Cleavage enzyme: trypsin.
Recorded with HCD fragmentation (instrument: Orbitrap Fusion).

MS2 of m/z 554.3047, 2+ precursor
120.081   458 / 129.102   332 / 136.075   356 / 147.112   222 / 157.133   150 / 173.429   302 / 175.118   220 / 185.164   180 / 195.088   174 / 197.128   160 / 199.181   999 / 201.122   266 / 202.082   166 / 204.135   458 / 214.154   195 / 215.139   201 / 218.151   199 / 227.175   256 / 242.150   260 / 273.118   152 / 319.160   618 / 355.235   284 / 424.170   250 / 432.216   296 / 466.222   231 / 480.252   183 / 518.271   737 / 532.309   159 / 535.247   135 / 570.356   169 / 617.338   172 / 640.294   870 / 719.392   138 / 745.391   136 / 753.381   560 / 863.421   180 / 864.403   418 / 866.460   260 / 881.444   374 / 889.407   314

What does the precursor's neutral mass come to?
It is 1106.595 Da, since (m/z − 1.00728) × 2 gives that value.

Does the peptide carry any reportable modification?
Yes, the peptide carries deamidation on N8.

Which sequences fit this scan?
#1 LLQISSFN(deam)GK (0.99)

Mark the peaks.
147.112 -> y1 | 204.135 -> y2 | 319.160 -> y3 | 466.222 -> y4 | 640.294 -> y6 | 753.381 -> y7 | 881.444 -> y8 | 227.175 -> b2 | 355.235 -> b3 | 129.102 -> y1-H2O | 535.247 -> y5-H2O | 863.421 -> y8-H2O | 864.403 -> y8-NH3 | 432.216 -> y8-H2O++ | 199.181 -> a2 | 201.122 -> int. IS | 214.154 -> int. LQ-CO | 242.150 -> int. LQ | 120.081 -> imm. F

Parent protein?
Ubiquitin carboxyl-terminal hydrolase 9X (USP9X, Q93008), residues 342 to 351 (shared; other genes: 1).

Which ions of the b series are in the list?
b2 and b3.

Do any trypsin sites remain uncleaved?
No missed sites.